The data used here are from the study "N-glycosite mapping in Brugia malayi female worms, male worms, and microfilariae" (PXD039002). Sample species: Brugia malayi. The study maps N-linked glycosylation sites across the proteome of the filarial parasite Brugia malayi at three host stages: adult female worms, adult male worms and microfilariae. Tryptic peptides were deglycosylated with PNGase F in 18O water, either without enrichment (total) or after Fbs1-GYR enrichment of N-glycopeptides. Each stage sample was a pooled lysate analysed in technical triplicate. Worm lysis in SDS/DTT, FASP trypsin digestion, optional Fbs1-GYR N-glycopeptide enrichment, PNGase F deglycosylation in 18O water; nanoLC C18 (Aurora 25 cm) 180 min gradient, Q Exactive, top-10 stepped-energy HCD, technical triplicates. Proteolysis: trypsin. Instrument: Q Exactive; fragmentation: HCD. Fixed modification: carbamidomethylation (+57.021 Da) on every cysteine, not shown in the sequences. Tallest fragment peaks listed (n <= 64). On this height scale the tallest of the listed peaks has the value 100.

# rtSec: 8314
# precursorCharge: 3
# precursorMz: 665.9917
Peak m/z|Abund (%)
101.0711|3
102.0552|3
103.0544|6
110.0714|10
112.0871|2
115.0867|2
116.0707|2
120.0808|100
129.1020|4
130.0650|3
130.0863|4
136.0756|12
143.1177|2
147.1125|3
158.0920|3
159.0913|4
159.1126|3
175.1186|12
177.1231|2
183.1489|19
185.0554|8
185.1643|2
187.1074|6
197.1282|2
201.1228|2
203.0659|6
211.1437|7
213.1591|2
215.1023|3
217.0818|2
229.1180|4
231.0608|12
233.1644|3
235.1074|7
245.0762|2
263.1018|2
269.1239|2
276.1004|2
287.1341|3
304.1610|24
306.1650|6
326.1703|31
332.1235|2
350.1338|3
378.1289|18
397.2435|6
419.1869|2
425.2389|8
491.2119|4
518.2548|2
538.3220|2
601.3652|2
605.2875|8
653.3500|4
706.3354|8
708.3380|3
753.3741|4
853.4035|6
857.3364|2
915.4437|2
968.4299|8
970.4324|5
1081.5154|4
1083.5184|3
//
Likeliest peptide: DDFIPLDVIDFTSVDER
Reliability: near certain, 99%
Modified residues: none | Chemical formula: C89H134N20O32 | Bond coverage: 12 of 16 | Precursor neutral mass: 1994.953 Da | Residues the ladder does not order: P5-V8
Assigned peaks:
mz,ion
120.0808,immonium F
326.1703,int(PLD)
304.1610,y2
183.1489,int(IP-CO)
378.1289,b3
231.0608,b2
175.1186,y1
425.2389,int(PLDV)
605.2875,y5
968.4299,y8
706.3354,y6
235.1074,int(DF-CO)
211.1437,int(IP)
203.0659,a2
853.4035,y7
187.1074,int(SV)
1081.5154,y9
491.2119,b4
753.3741,y13 2+
653.3500,int(PLDVID)
229.1180,int(LD)
215.1023,int(DV)
159.1126,int(SV-CO)
158.0920,y1-NH3
102.0552,immonium E
350.1338,a3
287.1341,y2-NH3
213.1591,int(VI)
185.1643,int(VI-CO)
538.3220,int(PLDVI)
263.1018,int(DF)
518.2548,y4
112.0871,immonium R-NH3
915.4437,b8
217.0818,int(DE-CO)
201.1228,int(LD-CO)
245.0762,int(DE)
419.1869,y3